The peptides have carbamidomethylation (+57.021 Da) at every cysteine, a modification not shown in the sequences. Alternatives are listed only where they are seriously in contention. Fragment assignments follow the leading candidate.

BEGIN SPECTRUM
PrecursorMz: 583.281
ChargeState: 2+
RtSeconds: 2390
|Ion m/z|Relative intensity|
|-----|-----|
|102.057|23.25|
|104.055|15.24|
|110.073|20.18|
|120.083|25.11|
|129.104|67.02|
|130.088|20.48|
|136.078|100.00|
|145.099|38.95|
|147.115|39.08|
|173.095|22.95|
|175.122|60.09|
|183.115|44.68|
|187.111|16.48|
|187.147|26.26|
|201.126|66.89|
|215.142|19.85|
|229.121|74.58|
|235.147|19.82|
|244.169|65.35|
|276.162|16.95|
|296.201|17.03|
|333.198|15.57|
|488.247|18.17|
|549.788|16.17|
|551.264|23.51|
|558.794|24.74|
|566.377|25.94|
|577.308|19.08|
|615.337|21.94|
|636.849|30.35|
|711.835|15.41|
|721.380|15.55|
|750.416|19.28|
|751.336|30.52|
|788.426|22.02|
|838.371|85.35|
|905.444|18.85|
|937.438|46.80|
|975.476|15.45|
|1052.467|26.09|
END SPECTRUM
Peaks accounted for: 147.115 y1 +K, 333.198 y2 +W, 751.336 y6, 838.371 y7 +S, 937.438 y8 +V, 1052.467 y9 +D, 229.121 b2 +LD, 129.104 y1-H2O, 130.088 y1-NH3, 201.126 a2, 102.057 imm. E
Potential peptides:
1) LDVSSDESWK 0.99
Molecular formula: C50H76N12O20
Intensity explained: 38%
Bond coverage: 6 of 9
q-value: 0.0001
Measured neutral mass: 1164.547 Da

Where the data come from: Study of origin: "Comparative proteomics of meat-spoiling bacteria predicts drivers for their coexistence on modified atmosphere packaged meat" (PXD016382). Conditions of this sample: material: bacterial cells; medium: meat simulation medium; time: exponential growth phase. enzyme=trypsin. Note that the data were acquired on Q Exactive HF-X with HCD fragmentation.